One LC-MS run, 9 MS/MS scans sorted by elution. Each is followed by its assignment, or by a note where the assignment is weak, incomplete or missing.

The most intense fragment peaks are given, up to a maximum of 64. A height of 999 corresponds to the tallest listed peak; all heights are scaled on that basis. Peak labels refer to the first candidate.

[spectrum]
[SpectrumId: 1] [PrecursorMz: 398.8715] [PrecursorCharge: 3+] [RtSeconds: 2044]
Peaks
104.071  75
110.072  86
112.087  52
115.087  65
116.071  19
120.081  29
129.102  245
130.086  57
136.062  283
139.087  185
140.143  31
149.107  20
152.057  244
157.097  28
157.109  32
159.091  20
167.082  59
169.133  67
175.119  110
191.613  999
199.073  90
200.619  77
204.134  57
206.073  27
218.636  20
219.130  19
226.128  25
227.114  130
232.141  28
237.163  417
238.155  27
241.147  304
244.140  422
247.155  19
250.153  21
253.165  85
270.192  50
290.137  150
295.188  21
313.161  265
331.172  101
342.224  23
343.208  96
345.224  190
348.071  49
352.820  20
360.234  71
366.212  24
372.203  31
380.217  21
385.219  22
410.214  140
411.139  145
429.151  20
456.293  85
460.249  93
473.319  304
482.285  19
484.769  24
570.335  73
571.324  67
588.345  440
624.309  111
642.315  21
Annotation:
112.087 imm. R-NH3
129.102 y(1)-H2O+
130.086 y(1)-NH3+
204.134 y(2)+
206.073 b(3)++
226.128 b(2)-H2O+
227.114 b(2)-NH3+
237.163 y(4)++
244.140 b(2)+
270.192 int LR
313.161 b(3)-H3PO4+
342.224 y(3)-H2O+
343.208 y(3)-NH3+
360.234 y(3)+
366.212 parent-H3PO4+++
385.219 int DLR
410.214 b(4)-H3PO4+
411.139 b(3)+
456.293 y(4)-NH3+
473.319 y(4)+
570.335 y(5)-H2O+
571.324 y(5)-NH3+
588.345 y(5)+
624.309 b(6)-H3PO4+
Sequences that fit:
- SRS(ph)PVDLRGK [firm]
Error: +0.7 ppm
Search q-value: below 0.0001

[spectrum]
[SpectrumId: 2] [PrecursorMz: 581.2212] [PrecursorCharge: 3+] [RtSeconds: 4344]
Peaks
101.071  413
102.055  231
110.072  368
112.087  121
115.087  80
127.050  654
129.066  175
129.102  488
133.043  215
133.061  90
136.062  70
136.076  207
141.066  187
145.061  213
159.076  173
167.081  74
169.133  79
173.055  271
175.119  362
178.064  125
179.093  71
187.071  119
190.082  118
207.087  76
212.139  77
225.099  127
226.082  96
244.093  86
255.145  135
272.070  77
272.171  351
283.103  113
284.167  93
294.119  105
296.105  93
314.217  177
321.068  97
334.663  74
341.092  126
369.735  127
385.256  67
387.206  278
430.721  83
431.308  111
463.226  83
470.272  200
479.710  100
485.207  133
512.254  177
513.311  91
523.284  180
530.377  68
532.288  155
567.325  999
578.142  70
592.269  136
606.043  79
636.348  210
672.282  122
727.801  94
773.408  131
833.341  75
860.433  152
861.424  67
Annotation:
101.071 imm. Q
110.072 imm. H
112.087 imm. R-NH3
133.043 imm. C(cam)
136.076 imm. Y
145.061 a(2)+
173.055 b(2)+
175.119 y(1)+
207.087 int SH-H2O
225.099 int SH
244.093 int DQ
255.145 y(2)-NH3+
272.171 y(2)+
283.103 b(3)-H2O+
284.167 y(5)++
321.068 int C(cam)C(cam)
387.206 y(7)-H3PO4++
430.721 y(8)-H3PO4++
470.272 y(4)+
479.710 y(8)++
512.254 y(9)-H3PO4++
567.325 y(5)+
592.269 y(10)-H3PO4++
636.348 y(6)-H3PO4+
672.282 y(11)-H3PO4++
773.408 y(7)-H3PO4+
860.433 y(8)-H3PO4+
Sequences that fit:
- GDQC(cam)C(cam)YSHS(ph)PPTPR [firm]
Error: +1.8 ppm
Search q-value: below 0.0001

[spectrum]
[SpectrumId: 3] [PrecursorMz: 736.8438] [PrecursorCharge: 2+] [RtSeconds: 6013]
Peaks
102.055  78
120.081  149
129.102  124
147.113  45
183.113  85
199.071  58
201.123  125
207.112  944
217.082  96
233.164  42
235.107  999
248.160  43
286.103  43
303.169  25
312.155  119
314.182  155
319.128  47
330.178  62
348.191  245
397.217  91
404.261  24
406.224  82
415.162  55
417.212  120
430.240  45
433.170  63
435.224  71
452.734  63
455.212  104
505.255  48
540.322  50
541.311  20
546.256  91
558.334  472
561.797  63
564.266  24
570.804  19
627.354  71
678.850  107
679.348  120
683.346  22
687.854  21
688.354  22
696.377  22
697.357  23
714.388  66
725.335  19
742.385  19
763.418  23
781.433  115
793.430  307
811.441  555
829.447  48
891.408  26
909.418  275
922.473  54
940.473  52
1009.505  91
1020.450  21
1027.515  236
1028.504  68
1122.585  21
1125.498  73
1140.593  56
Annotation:
102.055 imm. E
120.081 imm. F
129.102 y(1)-H2O+
147.113 y(1)+
183.113 int LS-H2O
199.071 int SE-H2O
201.123 int LS
207.112 a(2)+
217.082 int SE
235.107 b(2)+
248.160 y(2)+
314.182 y(6)-H3PO4++
330.178 b(3)-H2O+
348.191 b(3)+
404.261 y(3)+
406.224 y(8)-H3PO4++
417.212 b(4)-H2O+
435.224 b(4)+
455.212 y(8)++
540.322 y(5)-H2O+
541.311 y(5)-NH3+
546.256 b(5)-H2O+
558.334 y(5)+
564.266 b(5)+
570.804 y(11)-H3PO4++
627.354 y(6)-H3PO4+
687.854 parent-H3PO4++
688.354 parent-H3PO4++ 13C
714.388 y(7)-H3PO4+
725.335 y(6)+
811.441 y(8)-H3PO4+
891.408 y(8)-H2O+
909.418 y(8)+
1020.450 y(9)-H2O+
1027.515 y(10)-H3PO4+
1125.498 y(10)+
1140.593 y(11)-H3PO4+
Sequences that fit:
- SFLSEPSS(ph)PGRTK [firm]
Error: +1.5 ppm
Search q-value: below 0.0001

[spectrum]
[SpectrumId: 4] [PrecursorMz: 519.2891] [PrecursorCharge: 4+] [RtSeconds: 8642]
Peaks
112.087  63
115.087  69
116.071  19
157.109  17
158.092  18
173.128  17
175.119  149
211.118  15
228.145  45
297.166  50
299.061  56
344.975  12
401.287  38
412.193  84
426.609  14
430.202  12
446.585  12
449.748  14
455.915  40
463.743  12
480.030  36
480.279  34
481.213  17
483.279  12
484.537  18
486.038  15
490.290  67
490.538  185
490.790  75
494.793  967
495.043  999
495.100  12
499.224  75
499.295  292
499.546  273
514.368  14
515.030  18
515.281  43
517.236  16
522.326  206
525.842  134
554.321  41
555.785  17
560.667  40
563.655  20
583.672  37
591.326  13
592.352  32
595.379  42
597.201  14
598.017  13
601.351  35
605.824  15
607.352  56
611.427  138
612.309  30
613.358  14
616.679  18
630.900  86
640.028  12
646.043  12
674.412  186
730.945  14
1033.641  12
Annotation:
112.087 imm. R-NH3
157.109 y(1)-H2O+
158.092 y(1)-NH3+
175.119 y(1)+
211.118 b(2)-NH3+
228.145 b(2)+
297.166 b(3)-H3PO4+
401.287 y(3)+
412.193 b(4)-H3PO4+
426.609 y(11)+++
463.743 b(9)-H3PO4++
494.793 parent-H3PO4++++
495.043 parent-H3PO4++++ 13C
499.224 b(5)-H3PO4+
514.368 y(4)+
515.030 parent-NH3++++
515.281 parent-NH3++++ 13C
522.326 y(14)+++
525.842 y(9)++
555.785 b(11)-H3PO4++
560.667 y(15)+++
595.379 y(10)-NH3++
597.201 b(5)+
611.427 y(5)+
612.309 b(6)-H3PO4+
630.900 y(11)-NH3++
674.412 y(12)-NH3++
1033.641 y(9)-NH3+
Sequences that fit:
- RAS(ph)DSLSARPSVRPLLLR [tentative]
- RASDS(ph)LSARPSVRPLLLR [speculative]
- RASDSLS(ph)ARPSVRPLLLR [speculative]
The site of the modification is ambiguous.

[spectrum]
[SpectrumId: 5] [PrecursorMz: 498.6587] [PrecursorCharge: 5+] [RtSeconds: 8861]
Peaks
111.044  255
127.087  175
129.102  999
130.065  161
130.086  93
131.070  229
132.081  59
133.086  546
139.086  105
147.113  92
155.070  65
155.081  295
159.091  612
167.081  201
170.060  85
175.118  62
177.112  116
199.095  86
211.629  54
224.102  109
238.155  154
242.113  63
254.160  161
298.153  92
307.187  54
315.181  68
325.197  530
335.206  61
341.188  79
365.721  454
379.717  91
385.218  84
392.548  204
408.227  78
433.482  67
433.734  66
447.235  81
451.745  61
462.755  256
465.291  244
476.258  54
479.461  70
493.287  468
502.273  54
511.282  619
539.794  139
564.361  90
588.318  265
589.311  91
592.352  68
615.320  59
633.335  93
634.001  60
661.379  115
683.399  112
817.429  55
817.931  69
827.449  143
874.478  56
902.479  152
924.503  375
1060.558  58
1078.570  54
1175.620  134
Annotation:
127.087 int PG-CO
129.102 y(1)-H2O+
130.086 y(1)-NH3+
147.113 y(1)+
155.081 int PG
159.091 imm. W
211.629 b(4)++
224.102 int PGS-H2O
242.113 int PGS
254.160 b(2)+
307.187 b(3)-H2O+
315.181 y(2)-H2O+
325.197 b(3)+
341.188 y(9)+++
379.717 b(8)-H3PO4++
392.548 y(11)+++
408.227 b(9)-H3PO4++
451.745 b(10)-H3PO4++
462.755 y(8)++
465.291 a(5)+
476.258 b(5)-NH3+
493.287 b(5)+
502.273 y(9)-H2O++
511.282 y(9)++
539.794 y(10)++
564.361 a(6)+
588.318 y(11)++
592.352 b(6)+
661.379 b(7)-H3PO4+
683.399 y(5)+
817.429 y(15)++
817.931 y(15)++ 13C
827.449 y(7)+
902.479 b(10)-H3PO4+
924.503 y(8)+
1060.558 y(10)-H2O+
1078.570 y(10)+
1175.620 y(11)+
Sequences that fit:
- RPAPAVS(ph)PGSWKPGPPGSPRPWK [firm]
Error: +1.7 ppm
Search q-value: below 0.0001

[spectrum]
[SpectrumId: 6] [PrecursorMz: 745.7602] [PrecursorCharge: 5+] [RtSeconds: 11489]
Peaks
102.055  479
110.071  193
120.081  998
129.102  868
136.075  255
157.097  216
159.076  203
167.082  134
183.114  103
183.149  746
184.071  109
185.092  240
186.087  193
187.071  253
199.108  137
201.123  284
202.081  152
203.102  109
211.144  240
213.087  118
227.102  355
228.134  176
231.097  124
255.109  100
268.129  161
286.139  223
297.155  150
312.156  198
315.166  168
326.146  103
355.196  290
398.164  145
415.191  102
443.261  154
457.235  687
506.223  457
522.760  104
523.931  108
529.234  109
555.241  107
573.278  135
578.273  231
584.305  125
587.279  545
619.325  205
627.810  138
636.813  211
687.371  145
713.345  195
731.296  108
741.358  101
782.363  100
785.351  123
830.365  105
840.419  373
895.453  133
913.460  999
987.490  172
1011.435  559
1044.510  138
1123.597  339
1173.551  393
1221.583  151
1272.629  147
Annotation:
102.055 imm. E
120.081 imm. F
129.102 a(2)+
157.097 b(2)+
159.076 int GT
183.149 int PL-CO
184.071 int NS-H2O
185.092 int TT-H2O
186.087 int AN
187.071 int GE
199.108 int EP-CO
201.123 y(2)-H3PO4+
202.081 int NS
203.102 int TT
211.144 int PL
213.087 int TE-H2O
227.102 int EP
228.134 int LN
231.097 int TE
268.129 int GEV-H2O
286.139 int GEV
297.155 b(4)-H2O+
315.166 b(4)+
355.196 int PEK
398.164 int PAGGD
443.261 b(5)+
457.235 y(8)-H3PO4++
506.223 y(8)++
522.760 b(12)++
578.273 b(13)-H2O++
584.305 int PEKTQ
587.279 b(13)++
627.810 b(14)-H2O++
636.813 b(14)++
687.371 y(6)-H3PO4+
713.345 int PEKTQE
785.351 y(6)+
840.419 b(10)+
913.460 y(8)-H3PO4+
987.490 b(11)+
1011.435 y(8)+
1044.510 b(12)+
1123.597 y(10)-H3PO4+
1173.551 b(13)+
1221.583 y(10)+
1272.629 b(14)+
Sequences that fit:
- VGGTKPAGGDFGEVLNSAANASATTTEPLPEKTQES(ph)L [fair]
- VGGTKPAGGDFGEVLNSAANASATTTEPLPEKT(ph)QESL [speculative]
The site of the modification is ambiguous.

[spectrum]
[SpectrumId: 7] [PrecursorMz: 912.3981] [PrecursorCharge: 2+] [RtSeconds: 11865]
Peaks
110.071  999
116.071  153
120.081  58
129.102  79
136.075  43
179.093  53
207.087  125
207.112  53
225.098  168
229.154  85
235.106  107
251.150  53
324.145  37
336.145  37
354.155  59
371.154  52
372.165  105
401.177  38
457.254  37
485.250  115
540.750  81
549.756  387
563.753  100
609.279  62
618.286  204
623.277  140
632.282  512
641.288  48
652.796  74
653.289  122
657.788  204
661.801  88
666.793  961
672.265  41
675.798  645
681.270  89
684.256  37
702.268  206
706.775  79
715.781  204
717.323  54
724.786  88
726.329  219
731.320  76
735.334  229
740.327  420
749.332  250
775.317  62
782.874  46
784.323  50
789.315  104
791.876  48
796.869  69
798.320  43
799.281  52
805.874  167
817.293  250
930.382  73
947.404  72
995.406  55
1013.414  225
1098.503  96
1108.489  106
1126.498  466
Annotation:
110.071 imm. H
116.071 y(1)+
120.081 imm. F
207.087 int HS-H2O
207.112 int SF-CO
225.098 int HS
229.154 y(2)+
235.106 int SF
251.150 int LH
354.155 int HSF-H2O
372.165 int HSF
401.177 b(3)+
485.250 int LHSF
563.753 b(10)-H3PO4++
632.282 b(11)-H3PO4++
672.265 b(11)-H2O++
675.798 b(12)-H3PO4++
681.270 b(11)++
684.256 b(6)-H2O+
702.268 b(6)+
715.781 b(12)-H2O++
724.786 b(12)++
749.332 b(13)-H3PO4++
789.315 b(13)-H2O++
798.320 b(13)++
799.281 b(7)-H2O+
805.874 b(14)-H3PO4++
817.293 b(7)+
930.382 b(8)+
1013.414 b(9)-H3PO4+
1126.498 b(10)-H3PO4+
Sequences that fit:
- EDREGDDLT(ph)LHSFLP [firm]
Error: +2.3 ppm
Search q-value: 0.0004

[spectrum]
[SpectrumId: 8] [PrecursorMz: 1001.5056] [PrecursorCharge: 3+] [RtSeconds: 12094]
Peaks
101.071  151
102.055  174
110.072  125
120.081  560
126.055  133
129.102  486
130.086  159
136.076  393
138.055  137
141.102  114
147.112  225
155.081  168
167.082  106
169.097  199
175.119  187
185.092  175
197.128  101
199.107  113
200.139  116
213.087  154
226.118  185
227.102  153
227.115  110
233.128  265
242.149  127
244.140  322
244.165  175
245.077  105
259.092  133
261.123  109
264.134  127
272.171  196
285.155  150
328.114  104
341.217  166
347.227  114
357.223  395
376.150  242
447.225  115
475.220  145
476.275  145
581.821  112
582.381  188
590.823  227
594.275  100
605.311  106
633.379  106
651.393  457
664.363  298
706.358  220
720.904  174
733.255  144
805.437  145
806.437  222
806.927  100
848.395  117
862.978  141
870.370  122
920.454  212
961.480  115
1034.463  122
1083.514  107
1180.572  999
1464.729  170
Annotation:
102.055 imm. E
120.081 imm. F
129.102 y(1)-H2O+
130.086 y(1)-NH3+
136.076 imm. Y
147.112 y(1)+
227.115 b(2)-NH3+
233.128 int PY-CO
244.140 b(2)+
259.092 int EE
261.123 int PY
285.155 int LGN
347.227 y(3)+
357.223 b(3)+
376.150 int PYD
475.220 int PYDV
476.275 y(4)+
582.381 b(5)+
590.823 b(11)-H3PO4++
605.311 y(5)+
651.393 b(6)-H3PO4+
664.363 b(12)-H3PO4++
706.358 y(6)+
720.904 b(13)-H3PO4++
805.437 y(7)+
806.437 b(15)-H3PO4++
862.978 b(16)-H3PO4++
920.454 y(8)+
1083.514 y(9)+
1180.572 y(10)+
1464.729 y(13)+
Sequences that fit:
- SRLPKS(ph)PPYTAFLGNLPYDVTEESIK [good]
Error: +3.7 ppm
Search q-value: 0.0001

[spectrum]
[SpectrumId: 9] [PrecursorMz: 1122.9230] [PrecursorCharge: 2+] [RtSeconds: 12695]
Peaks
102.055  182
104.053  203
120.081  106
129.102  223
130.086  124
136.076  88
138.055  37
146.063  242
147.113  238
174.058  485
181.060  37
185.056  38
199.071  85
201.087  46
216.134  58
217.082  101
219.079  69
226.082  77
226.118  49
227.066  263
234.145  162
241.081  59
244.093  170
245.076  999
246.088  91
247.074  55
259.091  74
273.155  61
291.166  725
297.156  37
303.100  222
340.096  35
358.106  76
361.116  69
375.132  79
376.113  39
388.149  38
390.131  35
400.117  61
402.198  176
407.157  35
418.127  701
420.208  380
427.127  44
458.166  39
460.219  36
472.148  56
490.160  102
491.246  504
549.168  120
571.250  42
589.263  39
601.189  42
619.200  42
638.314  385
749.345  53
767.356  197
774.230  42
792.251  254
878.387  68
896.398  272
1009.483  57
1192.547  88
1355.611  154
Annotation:
102.055 imm. E
104.053 imm. M
120.081 imm. F
129.102 y(1)-H2O+
130.086 y(1)-NH3+
136.076 imm. Y
146.063 a(1)+
147.113 y(1)+
174.058 b(1)+
201.087 int AE
216.134 y(2)-H2O+
217.082 int ED-CO
219.079 int DM-CO
226.082 int NE-H2O
227.066 int ED-H2O
234.145 y(2)+
241.081 int EE-H2O
244.093 int NE
245.076 int ED
247.074 int DM
259.091 int EE
273.155 y(3)-H2O+
291.166 y(3)+
303.100 b(2)+
361.116 int DMN
375.132 int MNE
390.131 a(3)+
400.117 b(3)-H2O+
402.198 y(4)-H2O+
407.157 int NEY
418.127 b(3)+
420.208 y(4)+
490.160 int EDMN
491.246 y(5)+
549.168 b(4)+
638.314 y(6)+
749.345 y(7)-H2O+
767.356 y(7)+
792.251 b(6)+
878.387 y(8)-H2O+
896.398 y(8)+
1009.483 y(9)+
1192.547 y(11)-H3PO4+
1355.611 y(12)-H3PO4+
Sequences that fit:
- (ac)-MEDMNEYS(ph)NIEEFAEGSK [firm]
Error: +1.7 ppm
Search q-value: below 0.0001

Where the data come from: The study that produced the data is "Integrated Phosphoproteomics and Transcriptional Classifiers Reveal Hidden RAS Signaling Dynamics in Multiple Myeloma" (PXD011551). Organism of origin: Homo sapiens. Recorded for this sample: health: multiple myeloma; strain: AMO-1; extract: phosphopeptide enrichment (Fe3+-IMAC). The proteins were cleaved with trypsin. Fragmentation by HCD; spectra measured on Q Exactive Plus.